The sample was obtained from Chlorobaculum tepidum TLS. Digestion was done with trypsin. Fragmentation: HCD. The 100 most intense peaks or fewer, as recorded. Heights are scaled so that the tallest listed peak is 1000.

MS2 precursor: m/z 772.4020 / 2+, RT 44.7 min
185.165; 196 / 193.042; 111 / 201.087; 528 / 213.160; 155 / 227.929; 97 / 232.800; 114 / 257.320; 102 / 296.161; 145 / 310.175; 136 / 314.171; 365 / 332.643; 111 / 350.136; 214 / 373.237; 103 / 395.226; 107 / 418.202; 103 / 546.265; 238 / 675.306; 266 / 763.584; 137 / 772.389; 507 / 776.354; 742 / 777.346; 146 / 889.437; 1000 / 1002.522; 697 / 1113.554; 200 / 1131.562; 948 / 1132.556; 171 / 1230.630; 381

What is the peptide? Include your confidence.
EALVELLTEQNER, very high

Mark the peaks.
y3 at 418.202; y4 at 546.265; y5 at 675.306; y6 at 776.354; y7 at 889.437; y8 at 1002.522; y9 at 1131.562; y10 at 1230.630; b2 at 201.087; b3 at 314.171; y9-H2O at 1113.554; b3-H2O at 296.161; b4-H2O at 395.226; internal LV-CO at 185.165; internal LV at 213.160; y9 iso1 at 1132.556

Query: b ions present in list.
b2 and b3.

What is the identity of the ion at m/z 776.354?
m/z: 776.354 | Ion: y6 | Description: the last 6 residues (TEQNER), charge 1+

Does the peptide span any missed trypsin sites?
Zero.